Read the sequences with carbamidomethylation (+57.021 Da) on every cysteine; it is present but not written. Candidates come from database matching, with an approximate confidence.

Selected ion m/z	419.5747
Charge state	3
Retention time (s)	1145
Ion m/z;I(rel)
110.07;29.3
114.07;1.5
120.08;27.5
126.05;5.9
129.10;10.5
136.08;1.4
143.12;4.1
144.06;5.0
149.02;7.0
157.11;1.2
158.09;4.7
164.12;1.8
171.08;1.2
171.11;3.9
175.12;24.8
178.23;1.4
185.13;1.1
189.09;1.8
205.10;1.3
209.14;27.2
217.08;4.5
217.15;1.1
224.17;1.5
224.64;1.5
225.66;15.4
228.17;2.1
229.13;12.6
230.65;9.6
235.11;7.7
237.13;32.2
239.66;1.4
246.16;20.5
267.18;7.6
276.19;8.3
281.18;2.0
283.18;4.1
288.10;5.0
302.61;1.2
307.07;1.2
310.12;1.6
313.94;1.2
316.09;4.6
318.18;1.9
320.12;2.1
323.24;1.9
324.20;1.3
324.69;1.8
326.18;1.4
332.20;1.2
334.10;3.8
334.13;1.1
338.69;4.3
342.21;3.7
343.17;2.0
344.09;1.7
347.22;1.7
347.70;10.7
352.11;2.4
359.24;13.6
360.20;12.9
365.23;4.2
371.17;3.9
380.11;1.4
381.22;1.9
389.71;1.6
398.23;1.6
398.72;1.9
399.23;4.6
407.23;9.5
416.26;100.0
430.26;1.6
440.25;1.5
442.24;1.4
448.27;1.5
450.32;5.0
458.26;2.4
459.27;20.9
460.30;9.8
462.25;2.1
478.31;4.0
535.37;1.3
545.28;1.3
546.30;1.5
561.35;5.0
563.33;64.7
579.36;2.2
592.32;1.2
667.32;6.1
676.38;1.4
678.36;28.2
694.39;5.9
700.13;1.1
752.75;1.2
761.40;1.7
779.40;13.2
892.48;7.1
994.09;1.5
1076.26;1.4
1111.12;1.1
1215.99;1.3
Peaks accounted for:
m/z 175.12: y1 +R
m/z 246.16: y2 +A
m/z 359.24: y3 +L
m/z 416.26: y4 +G
m/z 563.33: y5 +F
m/z 678.36: y6 +D
m/z 779.40: y7 +T
m/z 892.48: y8 +I
m/z 237.13: b2 +HV
m/z 365.23: b3 +K
m/z 478.31: b4 +I
m/z 239.66: b4++
m/z 579.36: b5 +T
m/z 694.39: b6 +D
m/z 347.70: b6++
m/z 157.11: y1-H2O
m/z 158.09: y1-NH3
m/z 229.13: y2-NH3
m/z 342.21: y3-NH3
m/z 399.23: y4-NH3
m/z 546.30: y5-NH3
m/z 761.40: y7-H2O
m/z 347.22: b3-H2O
m/z 460.30: b4-H2O
m/z 230.65: b4-H2O++
m/z 561.35: b5-H2O
m/z 281.18: b5-H2O++
m/z 676.38: b6-H2O
m/z 338.69: b6-H2O++
m/z 209.14: a2
m/z 450.32: a4
m/z 143.12: internal GL-CO
m/z 171.11: internal GL
m/z 185.13: internal LA
m/z 189.09: internal TD-CO
m/z 205.10: internal FG
m/z 217.08: internal TD
m/z 228.17: internal VK
m/z 318.18: internal FGL
m/z 320.12: internal DFG
m/z 458.26: internal KITD
m/z 110.07: Imm-H
m/z 120.08: Imm-F
Sequences that fit: {"HVKITDFGLAR": "99%"}
Modifications: none | Calculated monoisotopic mass: 1255.7037 Da | Error: -1.1 ppm | Backbone bonds with an ion: 9 of 10 | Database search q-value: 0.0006 | Termini: one end was not made by the enzyme

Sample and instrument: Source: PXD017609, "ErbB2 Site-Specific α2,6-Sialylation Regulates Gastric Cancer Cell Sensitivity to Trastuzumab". Species of origin: Homo sapiens. Conditions of this sample: material: ErbB2 immunoprecipitate, gel band. Enzymatic digestion was performed using trypsin. Spectra were recorded on Orbitrap Fusion using HCD fragmentation.